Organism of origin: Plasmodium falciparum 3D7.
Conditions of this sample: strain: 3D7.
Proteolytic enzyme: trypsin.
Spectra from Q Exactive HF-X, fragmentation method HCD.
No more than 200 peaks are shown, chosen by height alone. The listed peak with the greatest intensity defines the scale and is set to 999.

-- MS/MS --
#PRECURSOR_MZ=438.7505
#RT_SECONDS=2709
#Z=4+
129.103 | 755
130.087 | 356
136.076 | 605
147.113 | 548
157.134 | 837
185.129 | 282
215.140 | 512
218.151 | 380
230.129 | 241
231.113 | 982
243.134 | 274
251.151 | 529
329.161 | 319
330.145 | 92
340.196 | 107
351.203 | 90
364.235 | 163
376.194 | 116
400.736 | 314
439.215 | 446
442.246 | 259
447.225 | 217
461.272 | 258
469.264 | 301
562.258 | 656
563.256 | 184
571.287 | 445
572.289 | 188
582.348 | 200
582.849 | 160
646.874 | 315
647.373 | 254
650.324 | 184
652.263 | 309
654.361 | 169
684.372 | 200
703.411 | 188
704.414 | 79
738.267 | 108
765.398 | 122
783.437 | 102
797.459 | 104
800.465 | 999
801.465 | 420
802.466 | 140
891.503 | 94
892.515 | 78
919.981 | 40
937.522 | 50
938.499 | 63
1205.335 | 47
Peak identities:
y8: 800.465
internal AL-CO: 157.134
y1-H2O: 129.103
y1: 147.113
internal LH: 251.151
internal LE-CO: 215.140
b5-H2O: 571.287
y8 isotope: 801.465
y2: 218.151
y1-NH3: 130.087
b3-H2O: 329.161
y12^2: 646.874
y8^2: 400.736
y9^2: 469.264
internal AL: 185.129
internal LE: 243.134
b4-H2O: 442.246
y5: 461.272
y12^2 isotope: 647.373
y11^2: 582.348
b6-H2O: 684.372
y7: 703.411
b5-H2O isotope: 572.289
internal ILH: 364.235
y11^2 isotope: 582.849
y8 2nd isotope: 802.466
internal PNK: 340.196
b7-H2O: 797.459
y8-NH3: 783.437
b3-NH3: 330.145
y7 isotope: 704.414
y9: 937.522
Suggested sequence: QFALEILHPNKGSVAK
Conf.: 99%
Chemical formula: C80H130N22O22
Monoisotopic mass: 1750.9730 Da
Explained intensity: 68%
Bond coverage: 8 of 15
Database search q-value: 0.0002
Protein match: 40S ribosomal protein S24 (PF3D7_0519400, Q8I3R6)
Location: 22-37
Taxon: Plasmodium falciparum
Residues the ladder does not order: Q1-L4, N10-K11, G12-V14